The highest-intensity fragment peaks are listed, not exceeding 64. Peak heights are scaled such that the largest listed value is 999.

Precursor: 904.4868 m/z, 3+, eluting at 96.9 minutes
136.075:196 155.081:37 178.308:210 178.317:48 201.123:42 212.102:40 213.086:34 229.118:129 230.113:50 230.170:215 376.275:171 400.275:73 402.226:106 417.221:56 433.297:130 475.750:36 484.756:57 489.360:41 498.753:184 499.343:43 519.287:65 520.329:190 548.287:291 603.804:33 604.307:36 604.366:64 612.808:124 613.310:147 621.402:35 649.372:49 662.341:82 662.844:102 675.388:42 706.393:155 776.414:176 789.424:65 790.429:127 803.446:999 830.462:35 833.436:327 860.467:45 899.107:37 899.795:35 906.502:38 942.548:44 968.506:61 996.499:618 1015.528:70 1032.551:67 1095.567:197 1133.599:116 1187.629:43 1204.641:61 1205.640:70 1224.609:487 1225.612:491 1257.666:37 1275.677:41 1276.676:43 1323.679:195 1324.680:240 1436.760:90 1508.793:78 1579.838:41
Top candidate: (tmt)-GLGFGDGYVEVLAATQTPGESGK(tmt)
Confidence: 0.99
Chemical formula: C115[13C]8H193N27[15N]2O39
Error: +6.1 ppm
Matched intensity: 73%
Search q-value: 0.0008
Interpreted peaks: y1 (376.275), y2 (433.297), y3 (520.329), y4 (649.372), y5 (706.393), y6 (803.446), y6^2 (402.226), y8 (1032.551), y9 (1133.599), y10 (1204.641), y11 (1275.677), y17^2 (968.506), b2 (400.275), b4 (604.366), b6 (776.414), b7 (833.436), b8 (996.499), b9 (1095.567), b10 (1224.609), b11 (1323.679), b12 (1436.760), y8-NH3 (1015.528), y11-H2O (1257.666), int PG (155.081), int VE-CO (201.123), int TQ-H2O (212.102), int VE (229.118), int TQ (230.113), imm. Y (136.075), cleaved tag (230.170), y10 13C (1205.640), b10 13C (1225.612), y11 13C (1276.676), b11 13C (1324.680)

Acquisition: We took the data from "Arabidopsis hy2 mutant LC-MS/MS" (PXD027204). The sample analysed here came from Arabidopsis thaliana. Experimental condition: strain: Col-4; material: seedlings; genotype: wild type; medium: half-strength Murashige and Skoog, 1% sucrose, agar; fraction: 5. The proteins were cleaved with trypsin. The spectra come from Orbitrap Fusion Lumos, and fragmentation was by HCD.